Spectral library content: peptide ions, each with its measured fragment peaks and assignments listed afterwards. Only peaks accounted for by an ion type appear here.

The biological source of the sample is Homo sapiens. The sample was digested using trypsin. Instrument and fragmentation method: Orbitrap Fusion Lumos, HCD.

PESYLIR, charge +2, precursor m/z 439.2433
136.076: 15.6 "imm(Y)"
158.093: 4.8 "y1-NH3"
175.119: 35.8 "y1"
199.108: 52.1 "a2"
199.181: 4.8 "internal LI-CO"
223.108: 5.8 "internal SY-CO"
227.103: 20.8 "b2"
227.176: 4.0 "internal LI"
249.160: 1.8 "internal YL-CO"
251.103: 11.0 "internal SY"
271.177: 13.7 "y2-NH3"
277.155: 3.2 "internal YL"
288.203: 8.1 "y2"
296.124: 2.0 "b3-H2O"
314.135: 5.2 "b3"
362.135: 8.3 "internal ESY-H2O"
364.187: 13.6 "internal SYL"
380.146: 8.2 "internal ESY"
384.261: 6.7 "y3-NH3"
401.288: 10.8 "y3"
493.231: 4.0 "internal ESYL"
564.351: 14.6 "y4"
633.373: 2.1 "y5-H2O"
634.359: 2.8 "y5-NH3"
651.384: 100.0 "y5"
762.416: 18.2 "y6-H2O"
780.427: 84.2 "y6"
Confidence: firm

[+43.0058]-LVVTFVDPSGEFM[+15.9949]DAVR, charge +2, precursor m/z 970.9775
120.081: 14.3 "imm(F)"
129.103: 12.2 "a1"
157.098: 34.2 "b1"
175.119: 30.2 "y1"
183.113: 4.1 "internal VT-H2O"
185.092: 6.6 "internal PS"
201.124: 10.8 "internal VT"
213.087: 4.1 "internal DP"
221.129: 7.9 "internal TF-CO"
228.171: 5.3 "a2"
249.124: 9.2 "internal TF"
256.166: 80.0 "b2"
274.188: 3.9 "y2"
282.182: 18.8 "internal VVT-H2O"
286.140: 6.5 "internal DAV"
300.193: 5.9 "internal VVT"
330.182: 7.1 "internal VTF-H2O"
345.225: 31.9 "y3"
348.192: 4.1 "internal VTF"
355.234: 25.9 "b3"
438.272: 67.2 "b4-H2O"
456.283: 13.4 "b4"
460.253: 6.7 "y4"
562.758: 3.9 "y10++"
585.341: 15.9 "b5-H2O"
690.360: 6.2 "y6-CH4SO"
754.354: 4.2 "y6"
876.429: 6.2 "y8-CH4SO"
963.451: 4.8 "y9-CH4SO"
1027.454: 3.7 "y9"
1060.508: 100.0 "y10-CH4SO"
1124.505: 50.3 "y10"
1175.535: 22.4 "y11-CH4SO"
1239.533: 13.1 "y11"
1274.603: 12.5 "y12-CH4SO"
1338.603: 6.1 "y12"
1421.675: 7.3 "y13-CH4SO"
1522.720: 6.8 "y14-CH4SO"
Confidence: good

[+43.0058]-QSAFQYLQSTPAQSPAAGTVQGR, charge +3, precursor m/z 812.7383
120.081: 53.8 "imm(F)"
129.066: 10.7 "internal AG"
136.076: 56.6 "imm(Y)"
141.102: 13.7 "internal PA-CO"
144.077: 11.6 "a1"
169.097: 14.7 "internal PA"
172.072: 22.2 "b1"
175.119: 42.6 "y1"
185.093: 10.5 "internal SP"
198.088: 11.1 "internal QS-H2O"
201.124: 12.8 "internal TV"
216.098: 13.4 "internal QS"
228.135: 12.4 "internal VQ"
232.140: 16.6 "y2"
241.093: 28.8 "b2-H2O"
242.150: 14.1 "internal LQ"
259.105: 14.0 "b2"
276.135: 20.4 "internal FQ"
297.156: 21.1 "internal PAQ"
312.131: 32.1 "b3-H2O"
313.114: 16.0 "b3-NH3"
330.142: 26.2 "b3"
384.189: 11.9 "internal PAQS"
405.215: 11.9 "internal QYL"
428.736: 16.8 "y9++"
477.209: 12.0 "b4"
617.337: 26.0 "y6"
688.377: 25.5 "y7"
759.414: 16.8 "y8"
768.332: 18.8 "b6"
856.466: 100.0 "y9"
943.497: 47.6 "y10"
1071.558: 17.8 "y11"
1239.645: 56.7 "y13"
Confidence: good